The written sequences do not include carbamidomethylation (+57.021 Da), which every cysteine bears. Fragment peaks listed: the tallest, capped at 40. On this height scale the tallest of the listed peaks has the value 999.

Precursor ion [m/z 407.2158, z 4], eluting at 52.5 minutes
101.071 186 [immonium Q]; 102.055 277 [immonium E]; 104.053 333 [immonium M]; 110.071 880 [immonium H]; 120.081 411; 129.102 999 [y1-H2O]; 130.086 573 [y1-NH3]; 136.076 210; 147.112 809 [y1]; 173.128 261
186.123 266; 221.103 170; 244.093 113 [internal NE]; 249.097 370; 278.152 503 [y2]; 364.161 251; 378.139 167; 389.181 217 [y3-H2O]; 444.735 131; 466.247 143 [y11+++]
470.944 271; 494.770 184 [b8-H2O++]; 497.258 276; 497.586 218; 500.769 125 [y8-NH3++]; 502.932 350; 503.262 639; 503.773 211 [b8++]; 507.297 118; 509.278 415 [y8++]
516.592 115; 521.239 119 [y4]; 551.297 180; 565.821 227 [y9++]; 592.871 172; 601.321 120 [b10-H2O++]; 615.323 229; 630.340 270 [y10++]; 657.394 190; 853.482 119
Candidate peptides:
- TQHEILRQVNEMK | very high
Modifications: none
Monoisotopic mass: 1624.8355 Da
Mass error: -0.9 ppm
Backbone bonds with an ion: 8 of 12
Protein's organism: Homo sapiens
Precursor neutral mass: 1624.834 Da

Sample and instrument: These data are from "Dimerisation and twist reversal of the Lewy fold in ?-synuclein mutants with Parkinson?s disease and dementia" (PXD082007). The analysed material came from Homo sapiens. Sample conditions: material: brain; extract: sarkosyl-insoluble fraction; method: label-free LC-MS/MS, Q Exactive Plus. Digested with trypsin. Fragmentation by HCD.